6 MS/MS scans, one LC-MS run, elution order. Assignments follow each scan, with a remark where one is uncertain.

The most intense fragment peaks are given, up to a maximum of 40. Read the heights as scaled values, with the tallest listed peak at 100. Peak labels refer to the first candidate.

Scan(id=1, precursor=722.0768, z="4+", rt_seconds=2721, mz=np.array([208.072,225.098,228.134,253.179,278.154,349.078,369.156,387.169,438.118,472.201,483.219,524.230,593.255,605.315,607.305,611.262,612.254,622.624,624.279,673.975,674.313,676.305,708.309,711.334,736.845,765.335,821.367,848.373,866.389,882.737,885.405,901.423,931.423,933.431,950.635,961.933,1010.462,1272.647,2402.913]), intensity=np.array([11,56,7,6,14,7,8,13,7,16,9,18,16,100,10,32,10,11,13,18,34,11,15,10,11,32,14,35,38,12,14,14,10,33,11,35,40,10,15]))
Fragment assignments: 225.098 b2, 278.154 y2, 387.169 internal PAMS, 524.230 b5, 593.255 b6-18, 605.315 y5, 611.262 b6, 622.624 y17^3+, 673.975 y19^3+, 674.313 y19^3+ iso1, 708.309 b7, 765.335 b8, 848.373 b9-18, 866.389 b9, 901.423 y17-64^2+, 933.431 y17^2+, 961.933 y18^2+, 1010.462 y19^2+
Proposed sequence: SHPAMSPGTPGPTMGRSQGSPM(+15.99)DPMVMK (45%) / SHPAMSPGTPGPTM(+15.99)GRSQGSPMDPMVMK (45%)
The site of the modification is ambiguous.

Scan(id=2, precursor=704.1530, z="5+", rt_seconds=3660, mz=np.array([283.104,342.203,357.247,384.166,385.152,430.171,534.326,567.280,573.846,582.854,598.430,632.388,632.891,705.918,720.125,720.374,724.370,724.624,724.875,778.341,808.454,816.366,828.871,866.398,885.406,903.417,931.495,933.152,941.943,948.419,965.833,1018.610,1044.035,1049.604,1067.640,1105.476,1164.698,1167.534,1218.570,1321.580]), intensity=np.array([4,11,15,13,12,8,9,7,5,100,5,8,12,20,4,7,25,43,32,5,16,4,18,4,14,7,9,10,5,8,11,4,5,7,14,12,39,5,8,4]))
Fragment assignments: 283.104 b3-18, 357.247 y3, 430.171 b4-18, 534.326 y9^2+, 567.280 internal PPKED, 573.846 y10-18^2+, 582.854 y10^2+, 598.430 y5, 632.388 y11^2+, 632.891 y11^2+ iso1, 705.918 y12^2+, 816.366 b8, 933.152 y24^3+, 1044.035 y18^2+, 1067.640 y9, 1164.698 y10, 1167.534 b21-18^2+
Proposed sequence: ENGFSSPPQIKDEPEDDGYFVPPKEDIKPLK at M+1 (85%)
Modifications: none; Matched intensity: 49%; Order taken from the database: E1-P7, Q9-E13, P14-Y19, P23-D26, I27-K28, P29-K31

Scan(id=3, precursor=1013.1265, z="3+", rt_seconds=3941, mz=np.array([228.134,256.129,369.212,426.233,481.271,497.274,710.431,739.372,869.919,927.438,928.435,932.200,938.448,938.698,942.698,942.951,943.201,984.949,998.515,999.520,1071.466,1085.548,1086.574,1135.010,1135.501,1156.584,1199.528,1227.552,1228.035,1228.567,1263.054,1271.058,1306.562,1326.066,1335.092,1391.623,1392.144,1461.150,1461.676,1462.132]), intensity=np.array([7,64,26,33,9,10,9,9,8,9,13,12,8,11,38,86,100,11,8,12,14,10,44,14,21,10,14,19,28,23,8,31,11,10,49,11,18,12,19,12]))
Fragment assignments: 228.134 a3, 256.129 b3, 369.212 b4, 426.233 b5, 497.274 b6, 869.919 y14^2+, 927.438 y15^2+, 984.949 y16^2+, 1086.574 y9, 1135.010 y20^2+, 1227.552 y23^2+, 1271.058 y24^2+, 1306.562 y25^2+, 1326.066 y26-18^2+, 1335.092 y26^2+, 1391.623 y27^2+
Proposed sequence: (+42.01)-AAALGASGGAGAGDDDFDQFDKPGAERSWR (90%)
Modifications: acetylation on the N-terminus; Matched intensity: 42%; Order taken from the database: A1-A3, G8-A10, G11-D14, F17-D21, K22-R30

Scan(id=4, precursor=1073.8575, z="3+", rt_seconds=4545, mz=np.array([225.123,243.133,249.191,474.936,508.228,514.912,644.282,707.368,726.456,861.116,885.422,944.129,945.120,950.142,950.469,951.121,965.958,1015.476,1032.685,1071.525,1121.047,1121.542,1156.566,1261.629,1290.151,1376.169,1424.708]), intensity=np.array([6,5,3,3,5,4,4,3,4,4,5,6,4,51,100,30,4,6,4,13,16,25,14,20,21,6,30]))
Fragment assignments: 225.123 b2-18, 243.133 b2, 644.282 y5, 885.422 y7, 1071.525 y17^2+, 1121.047 y18^2+, 1121.542 y18^2+ iso1, 1156.566 y19^2+, 1261.629 y21^2+, 1290.151 y22^2+, 1376.169 y24^2+, 1424.708 y25^2+
Proposed sequence: ELEPGDGPIAVIVC(+57.02)PTRELC(+57.02)QQIHAEC(+57.02)K (90%)
Modifications: carbamidomethylation on C14, carbamidomethylation on C20 and carbamidomethylation on C27; Matched intensity: 42%; Order taken from the database: E1-L2, G5-D6, P8-I9, I12-Q21, Q22-I23, H24-K28

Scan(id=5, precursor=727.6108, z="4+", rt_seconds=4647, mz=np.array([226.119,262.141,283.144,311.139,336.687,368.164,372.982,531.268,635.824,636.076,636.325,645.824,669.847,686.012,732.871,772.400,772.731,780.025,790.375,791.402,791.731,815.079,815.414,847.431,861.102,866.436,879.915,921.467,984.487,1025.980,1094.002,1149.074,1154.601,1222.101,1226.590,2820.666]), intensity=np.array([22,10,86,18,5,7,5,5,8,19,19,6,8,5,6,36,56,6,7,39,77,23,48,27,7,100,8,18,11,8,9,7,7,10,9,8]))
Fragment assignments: 226.119 internal GPA, 262.141 y2, 283.144 a2, 311.139 b2, 368.164 b3, 635.824 y24^4+, 636.076 y24^4+ iso1, 636.325 y24^4+ iso2, 669.847 y12^2+, 772.400 y21^3+, 772.731 y21^3+ iso1, 791.402 y22^3+, 791.731 b23^3+, 815.079 y23^3+, 815.414 y23^3+ iso1, 847.431 y24^3+, 866.436 y25^3+, 1149.074 y21-18^2+, 1222.101 y23^2+
Proposed sequence: FYGPAGPYGIFAGRDASRGLATFC(+57.02)LDK (90%)
Modifications: carbamidomethylation on C24; Matched intensity: 83%; Order taken from the database: F1-Y2, P7-D15, A16-F23, C24-L25, D26-K27

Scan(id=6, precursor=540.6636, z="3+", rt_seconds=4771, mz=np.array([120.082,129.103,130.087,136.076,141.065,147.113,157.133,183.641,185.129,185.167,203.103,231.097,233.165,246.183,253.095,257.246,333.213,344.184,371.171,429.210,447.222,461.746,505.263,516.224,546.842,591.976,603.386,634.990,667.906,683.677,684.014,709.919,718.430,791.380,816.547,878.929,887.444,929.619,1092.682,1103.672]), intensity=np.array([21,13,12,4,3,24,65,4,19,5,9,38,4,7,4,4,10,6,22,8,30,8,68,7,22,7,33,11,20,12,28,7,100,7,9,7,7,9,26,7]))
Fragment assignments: 129.103 y1-18, 130.087 y1-17, 136.076 imm. Y, 147.113 y1, 157.133 a2, 185.129 b2, 203.103 internal TE-28, 231.097 internal TE, 246.183 y2, 333.213 y3, 344.184 internal ITE, 546.842 y9^2+, 603.386 y10^2+, 667.906 y11^2+, 709.919 y12-17^2+, 718.430 y12^2+, 929.619 y8, 1092.682 y9
Proposed sequence: AITEIYLTRLLSVK (99%)
Modifications: none; Matched intensity: 60%; Order taken from the database: A1-I2, L7-L11

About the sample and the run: Source organism: Homo sapiens. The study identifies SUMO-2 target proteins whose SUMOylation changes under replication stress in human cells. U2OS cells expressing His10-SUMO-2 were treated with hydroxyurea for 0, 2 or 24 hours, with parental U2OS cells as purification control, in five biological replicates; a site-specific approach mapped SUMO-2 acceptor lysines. Conditions of this sample: strain: U2OS; extract: His10-SUMO-2 conjugate purification (denaturing). The sample was digested using trypsin. Ion dissociation was performed by HCD.